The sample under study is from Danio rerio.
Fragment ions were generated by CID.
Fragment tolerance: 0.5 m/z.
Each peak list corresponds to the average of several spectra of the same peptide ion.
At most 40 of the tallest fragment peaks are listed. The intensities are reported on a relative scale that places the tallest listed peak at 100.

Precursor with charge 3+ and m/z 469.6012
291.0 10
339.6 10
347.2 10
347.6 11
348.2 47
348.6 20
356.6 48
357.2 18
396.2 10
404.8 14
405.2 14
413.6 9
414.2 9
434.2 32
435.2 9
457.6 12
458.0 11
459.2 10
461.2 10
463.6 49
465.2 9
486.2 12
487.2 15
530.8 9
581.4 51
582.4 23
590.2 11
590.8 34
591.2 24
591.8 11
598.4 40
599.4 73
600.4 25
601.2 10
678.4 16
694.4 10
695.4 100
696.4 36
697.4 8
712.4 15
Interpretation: LLSGDLLNFSSLK, probability 99%
Calculated mass: 1405.7817 Da
Residues the ladder does not order: S3-D5, S11-K13
Ions assigned: 695.4 -> y6 | 599.4 -> b6 | 581.4 -> y5 | 463.6 -> precursor-H2O(3+) | 356.6 -> b7(2+) | 348.2 -> y6(2+) | 696.4 -> y6 iso1 | 590.8 -> y11(2+) | 434.2 -> y4 | 600.4 -> b6 iso1 | 582.4 -> y5 iso1 | 487.2 -> b9(2+) | 712.4 -> b7 | 404.8 -> y7(2+) or b8-H2O(2+) | 486.2 -> b5 | 461.2 -> y8(2+) | 347.2 -> y3 | 694.4 -> b7-H2O | 435.2 -> y4 iso1 | 530.8 -> b10(2+)